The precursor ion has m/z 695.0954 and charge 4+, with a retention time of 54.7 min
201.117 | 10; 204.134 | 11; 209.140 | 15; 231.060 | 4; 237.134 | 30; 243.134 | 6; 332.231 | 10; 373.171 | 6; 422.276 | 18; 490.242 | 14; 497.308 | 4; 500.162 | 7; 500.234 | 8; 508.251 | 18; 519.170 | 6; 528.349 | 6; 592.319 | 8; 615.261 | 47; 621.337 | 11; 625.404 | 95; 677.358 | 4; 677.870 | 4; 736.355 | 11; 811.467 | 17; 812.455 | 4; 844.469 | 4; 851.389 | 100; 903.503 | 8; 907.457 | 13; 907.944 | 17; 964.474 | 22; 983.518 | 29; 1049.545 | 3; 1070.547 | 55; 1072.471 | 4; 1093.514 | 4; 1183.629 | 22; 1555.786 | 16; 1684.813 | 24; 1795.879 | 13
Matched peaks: [(204.134, "y2 +GK"), (332.231, "y3 +K"), (528.349, "y5 +PV"), (625.404, "y6 +P"), (209.140, "y6^3"), (811.467, "y8 +GE"), (983.518, "y10 +GD"), (1070.547, "y11 +S"), (1183.629, "y12 +L"), (592.319, "y12^2"), (1555.786, "y16"), (237.134, "b2 +HV"), (508.251, "b5 +PSS"), (621.337, "b6 +L"), (736.355, "b7 +D"), (851.389, "b8 +D"), (964.474, "b9 +I"), (1093.514, "b10 +E"), (1795.879, "y18-H2O"), (490.242, "b5-H2O"), (231.060, "DD internal"), (243.134, "IE internal"), (373.171, "SDGL internal"), (422.276, "PPVK internal"), (500.234, "PSSLD internal"), (615.261, "PSSLDD internal")]
Match: HVPSSLDDIEESDGLLSGDGEPPVKGK
How sure: 0.99
Chemical formula: C118H189N31O46; Calculated mass: 2776.3403 Da; Precursor mass error: +4.4 ppm; Intensity explained: 84%; Backbone bonds with an ion: 16 of 26; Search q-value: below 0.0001; Precursor neutral mass: 2776.352 Da; Stretches of unproven order: H1-V2, P3-S5, S12-L15, G18-D19, G20-E21, P23-V24, G26-K27

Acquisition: Derived from Sordaria macrospora. Conditions of this sample: strain: R19027 (wild type); genotype: wild type; genome: PRJNA391581; material: mycelium; time: 7 days; medium: BMM liquid medium; method: trypsin digestion, pH 8. The proteins underwent trypsin digestion.